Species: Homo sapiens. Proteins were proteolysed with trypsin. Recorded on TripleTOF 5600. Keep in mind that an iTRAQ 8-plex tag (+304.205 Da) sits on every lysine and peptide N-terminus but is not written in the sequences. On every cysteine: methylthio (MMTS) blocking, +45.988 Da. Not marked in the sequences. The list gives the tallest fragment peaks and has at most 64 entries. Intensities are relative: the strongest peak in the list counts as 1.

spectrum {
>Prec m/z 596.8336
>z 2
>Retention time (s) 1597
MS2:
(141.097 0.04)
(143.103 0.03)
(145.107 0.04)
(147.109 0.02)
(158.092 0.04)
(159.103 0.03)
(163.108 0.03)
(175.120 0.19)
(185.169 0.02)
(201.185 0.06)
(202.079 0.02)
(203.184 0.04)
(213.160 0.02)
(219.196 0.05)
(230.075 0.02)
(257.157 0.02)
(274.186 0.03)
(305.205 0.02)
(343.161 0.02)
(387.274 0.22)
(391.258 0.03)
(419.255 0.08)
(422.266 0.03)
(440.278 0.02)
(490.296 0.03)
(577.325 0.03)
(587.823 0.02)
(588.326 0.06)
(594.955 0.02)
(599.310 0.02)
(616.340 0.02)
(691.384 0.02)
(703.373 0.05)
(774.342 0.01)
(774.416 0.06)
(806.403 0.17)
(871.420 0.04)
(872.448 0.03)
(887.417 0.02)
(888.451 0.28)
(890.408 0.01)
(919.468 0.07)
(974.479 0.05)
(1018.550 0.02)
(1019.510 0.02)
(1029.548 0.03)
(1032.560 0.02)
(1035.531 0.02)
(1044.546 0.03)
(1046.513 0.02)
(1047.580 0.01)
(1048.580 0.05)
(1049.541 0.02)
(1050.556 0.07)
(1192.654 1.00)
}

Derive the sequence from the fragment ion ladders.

Since the precursor at m/z 596.8336 has charge 2+, its neutral mass is 1191.653 Da.

The y series is read from the C-terminus and starts from water plus a proton (19.018):
y1 175.120: +156.102 = R
y2 274.186: +99.066 = V
y3 387.274: +113.088 = L/I
y5 616.340: +229.066 = maybe D + N; order not shown
y6 703.373: +87.033 = S
y7 774.416: +71.043 = A
From: last y ion; to: whole peptide (MH+); difference: 418.24 = N with the terminal +304.21

Series: b; read from: N-terminus; start: a proton (1.007):
b1 419.255: +418.248 = N with the terminal +304.21
b2 490.296: +71.041 = A
b3 577.325: +87.029 = S
b5 806.403: +229.078 = maybe D + N; order not shown
b6 919.468: +113.065 = L/I
b7 1018.550: +99.082 = V
How far from the last b ion to MH+ minus water? 156.10 = R

Putting the steps together: NAS{229.078}LVR. This is not a full sequence. Read L as L or I.

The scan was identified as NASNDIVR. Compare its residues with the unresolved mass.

ND weighs 229.070, for the gap of 229.078.
The whole peptide comes to 1191.651 Da, against 1191.653 measured.

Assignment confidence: 99%
Peak assignments:
m/z 158.092: y1-17
m/z 175.120: y1
m/z 257.157: y2-17
m/z 274.186: y2
m/z 343.161: int. NDI
m/z 387.274: y3
m/z 391.258: a1
m/z 419.255: b1
m/z 490.296: b2
m/z 577.325: b3
m/z 587.823: parent-18^2
m/z 588.326: parent-17^2
m/z 599.310: y5-17
m/z 616.340: y5
m/z 703.373: y6
m/z 774.416: y7
m/z 806.403: b5
m/z 919.468: b6
m/z 1018.550: b7
m/z 1192.654: parent